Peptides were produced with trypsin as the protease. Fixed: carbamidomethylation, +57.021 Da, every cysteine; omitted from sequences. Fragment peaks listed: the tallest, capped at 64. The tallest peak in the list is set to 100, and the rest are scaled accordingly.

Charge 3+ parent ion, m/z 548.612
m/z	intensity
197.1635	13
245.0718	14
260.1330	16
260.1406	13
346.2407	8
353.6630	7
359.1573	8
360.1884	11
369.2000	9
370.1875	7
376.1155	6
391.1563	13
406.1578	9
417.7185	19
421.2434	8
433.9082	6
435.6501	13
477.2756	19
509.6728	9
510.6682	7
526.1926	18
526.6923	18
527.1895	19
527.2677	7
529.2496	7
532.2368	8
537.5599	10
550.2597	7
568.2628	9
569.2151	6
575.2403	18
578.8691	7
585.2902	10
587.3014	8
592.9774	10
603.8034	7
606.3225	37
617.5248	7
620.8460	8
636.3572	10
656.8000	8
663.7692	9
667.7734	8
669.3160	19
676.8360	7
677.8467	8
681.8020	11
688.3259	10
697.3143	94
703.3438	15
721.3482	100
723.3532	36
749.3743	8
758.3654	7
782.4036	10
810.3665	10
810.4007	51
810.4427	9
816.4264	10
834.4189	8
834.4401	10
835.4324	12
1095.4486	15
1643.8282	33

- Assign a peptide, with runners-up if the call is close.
  KYFEELIDEMKAK
Estimated confidence: secure

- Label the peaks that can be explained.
    346.2407 y3
  477.2756 y4
  606.3225 y5
  721.3482 y6
  834.4401 y7
  417.7185 y7++
  676.8360 y11++
  758.3654 y12++
  697.3143 b5
  810.4007 b6
  703.3438 y6-H2O
  816.4264 y7-H2O
  550.2597 b4-H2O
  669.3160 a5
  782.4036 a6
  1643.8282 precursor
  376.1155 int DEM
  406.1578 int FEE
  569.2151 int YFEE

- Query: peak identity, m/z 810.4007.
  m/z 810.4007 is due to b6, that is, the first 6 residues (KYFEEL), charge 1+.